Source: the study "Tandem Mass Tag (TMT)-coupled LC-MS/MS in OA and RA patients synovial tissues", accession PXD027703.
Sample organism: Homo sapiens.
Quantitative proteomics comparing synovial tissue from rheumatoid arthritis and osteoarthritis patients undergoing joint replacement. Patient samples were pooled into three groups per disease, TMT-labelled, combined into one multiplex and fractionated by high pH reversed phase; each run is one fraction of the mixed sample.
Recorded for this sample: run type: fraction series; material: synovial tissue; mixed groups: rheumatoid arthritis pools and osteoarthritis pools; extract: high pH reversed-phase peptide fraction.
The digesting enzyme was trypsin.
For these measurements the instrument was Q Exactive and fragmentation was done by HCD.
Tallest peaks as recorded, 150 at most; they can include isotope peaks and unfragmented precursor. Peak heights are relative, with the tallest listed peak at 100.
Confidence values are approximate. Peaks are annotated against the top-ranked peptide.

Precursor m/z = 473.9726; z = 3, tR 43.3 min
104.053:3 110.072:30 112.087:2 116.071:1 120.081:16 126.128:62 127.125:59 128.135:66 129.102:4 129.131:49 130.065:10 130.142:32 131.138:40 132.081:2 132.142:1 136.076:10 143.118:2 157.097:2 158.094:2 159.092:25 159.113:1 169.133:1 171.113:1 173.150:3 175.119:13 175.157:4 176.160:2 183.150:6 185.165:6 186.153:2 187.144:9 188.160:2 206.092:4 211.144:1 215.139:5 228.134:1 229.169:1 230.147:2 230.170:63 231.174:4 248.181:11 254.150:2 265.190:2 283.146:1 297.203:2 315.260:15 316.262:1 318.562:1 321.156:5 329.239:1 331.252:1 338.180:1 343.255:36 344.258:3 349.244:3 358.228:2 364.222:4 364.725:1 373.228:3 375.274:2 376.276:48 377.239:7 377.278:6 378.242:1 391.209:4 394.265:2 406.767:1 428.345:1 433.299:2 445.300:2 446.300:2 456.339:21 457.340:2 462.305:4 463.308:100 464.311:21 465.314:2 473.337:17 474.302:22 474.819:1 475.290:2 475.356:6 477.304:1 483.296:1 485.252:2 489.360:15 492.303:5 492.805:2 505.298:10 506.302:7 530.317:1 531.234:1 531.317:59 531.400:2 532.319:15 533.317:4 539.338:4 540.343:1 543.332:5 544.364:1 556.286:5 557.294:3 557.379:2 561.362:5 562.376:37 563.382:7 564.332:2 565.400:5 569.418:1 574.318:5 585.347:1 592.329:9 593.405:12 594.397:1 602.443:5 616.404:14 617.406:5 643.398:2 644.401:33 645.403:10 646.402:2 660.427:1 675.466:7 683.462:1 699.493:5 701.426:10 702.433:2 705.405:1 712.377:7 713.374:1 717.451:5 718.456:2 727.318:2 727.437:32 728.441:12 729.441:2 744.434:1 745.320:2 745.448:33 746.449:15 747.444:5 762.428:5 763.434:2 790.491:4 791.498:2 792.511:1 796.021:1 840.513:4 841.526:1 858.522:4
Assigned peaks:
  104.053 imm(M)
  126.128 tag reporter
  127.125 tag reporter
  128.135 tag reporter
  129.131 tag reporter
  130.142 tag reporter
  131.138 tag reporter
  132.142 tag reporter M+1
  143.118 internal-GI-CO
  171.113 internal-GI
  187.144 internal-IT-CO
  215.139 internal-IT
  230.170 whole tag
  231.174 whole tag M+1
  297.203 y6(3+)
  315.260 a1
  316.262 a1 M+1
  343.255 b1
  344.258 b1 M+1
  376.276 y1
  377.278 y1 M+1
  445.300 y6(2+)
  463.308 y2
  464.311 y2 M+1
  465.314 y2 M+2
  531.317 b3
  532.319 b3 M+1
  544.364 y3-H2O
  562.376 y3
  563.382 y3 M+1
  616.404 a4
  617.406 a4 M+1
  644.401 b4
  645.403 b4 M+1
  646.402 b4 M+2
  675.466 y4
  717.451 a5
  718.456 a5 M+1
  727.437 b5-H2O
  728.441 b5-H2O M+1
  729.441 b5-H2O M+2
  745.448 b5
  746.449 b5 M+1
Sequence: [TMT6plex]-IMGITLVSK[TMT6plex]
Match probability: 99%
Calculated monoisotopic mass: 1418.8937 Da
Mass error: +1.6 ppm
Intensity explained: 66%
Bond coverage: 7 of 8
Precursor neutral mass: 1418.896 Da
Residues whose order the peaks leave open: M2-G3